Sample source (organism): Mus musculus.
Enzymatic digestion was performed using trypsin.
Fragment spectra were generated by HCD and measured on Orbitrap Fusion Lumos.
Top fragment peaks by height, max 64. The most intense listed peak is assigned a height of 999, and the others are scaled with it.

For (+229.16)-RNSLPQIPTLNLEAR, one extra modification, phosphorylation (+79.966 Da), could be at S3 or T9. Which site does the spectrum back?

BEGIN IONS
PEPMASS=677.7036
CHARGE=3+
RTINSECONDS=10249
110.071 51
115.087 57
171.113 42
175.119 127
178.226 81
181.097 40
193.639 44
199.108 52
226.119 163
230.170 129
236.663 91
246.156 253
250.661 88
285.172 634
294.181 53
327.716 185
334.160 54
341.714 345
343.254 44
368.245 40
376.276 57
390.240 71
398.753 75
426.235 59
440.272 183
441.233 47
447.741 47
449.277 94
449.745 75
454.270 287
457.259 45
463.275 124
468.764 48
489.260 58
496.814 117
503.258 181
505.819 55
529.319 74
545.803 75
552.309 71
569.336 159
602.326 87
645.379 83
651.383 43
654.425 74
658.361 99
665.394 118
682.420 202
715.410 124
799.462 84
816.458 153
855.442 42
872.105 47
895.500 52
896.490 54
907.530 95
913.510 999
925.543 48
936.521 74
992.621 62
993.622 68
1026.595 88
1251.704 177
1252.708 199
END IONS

It sits on S3: (+229.16)-RNS(+79.97)LPQIPTLNLEAR. There is a fit between b6^2 at 503.258, y8 at 913.510 and y11 at 1251.704 and S3, and none between b6^2 at 503.258, y8 at 913.510 and y11 at 1251.704 and T9.

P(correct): 0.99
Ion assignments: y8 at 913.510, b3-H3PO4^2 at 285.172, b4-H3PO4^2 at 341.714, b6-H3PO4^2 at 454.270, y2 at 246.156, b4-H3PO4 at 682.420, y11 isotope at 1252.708, b6^2 at 503.258, y11 at 1251.704, int(PQ) at 226.119, b3-H3PO4 at 569.336, y7 at 816.458, whole tag at 230.170, y1 at 175.119, y6 at 715.410, b6-H3PO4 at 907.530, y9 at 1026.595, b2^2 at 250.661, y5 at 602.326, b5-H3PO4^2 at 390.240, int(PTLN) at 426.235, b3^2 at 334.160, y8-NH3 at 896.490, int(PT) at 199.108, y8-H2O at 895.500, y8^2 at 457.259, b1^2 at 193.639, int(PT-CO) at 171.113, int(PT-H2O) at 181.097